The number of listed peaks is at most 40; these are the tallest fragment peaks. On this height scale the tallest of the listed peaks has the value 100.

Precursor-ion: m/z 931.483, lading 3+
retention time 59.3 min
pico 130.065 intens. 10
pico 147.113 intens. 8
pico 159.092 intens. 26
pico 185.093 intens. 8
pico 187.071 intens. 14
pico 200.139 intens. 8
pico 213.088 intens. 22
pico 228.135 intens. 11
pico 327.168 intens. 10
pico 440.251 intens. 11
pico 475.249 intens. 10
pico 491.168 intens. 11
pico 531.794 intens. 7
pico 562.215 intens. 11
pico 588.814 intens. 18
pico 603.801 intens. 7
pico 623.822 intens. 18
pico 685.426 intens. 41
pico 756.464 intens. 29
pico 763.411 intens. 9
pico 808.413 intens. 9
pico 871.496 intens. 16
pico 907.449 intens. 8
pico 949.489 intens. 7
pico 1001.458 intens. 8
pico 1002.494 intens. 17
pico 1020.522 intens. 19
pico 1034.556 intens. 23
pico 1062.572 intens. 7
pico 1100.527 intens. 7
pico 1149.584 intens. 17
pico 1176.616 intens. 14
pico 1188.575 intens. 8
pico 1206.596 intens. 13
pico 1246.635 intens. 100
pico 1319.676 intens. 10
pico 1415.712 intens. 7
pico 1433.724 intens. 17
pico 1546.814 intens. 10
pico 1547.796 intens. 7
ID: EGAPTAVSHGLWLNIPDYDAPTQLVK (0.65) / EGVPTAASHGLWLNIPDYDAPTQLVK (0.25)
Measured neutral mass: 2791.427 Da
Annotation, taking the likeliest candidate: y11 1246.635 | y6 685.426 | y7 756.464 | immonium W 159.092 | y9 1034.556 | int. PD 213.088 | b11 1020.522 | y11²⁺ 623.822 | b14 1433.724 | y10 1149.584 | y8 871.496 | b2 187.071 | b12 1206.596 | int. LN 228.135 | int. PDYDA 562.215 | int. PTQL 440.251 | b15 1546.814 | b13 1319.676 | int. PTQ 327.168 | y1 147.113 | b12-H2O 1188.575 | int. LN-CO 200.139 | int. PD-CO 185.093 | b14-H2O 1415.712 | b12²⁺ 603.801

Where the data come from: Peptides were produced with trypsin as the protease. Peptides were fragmented with HCD.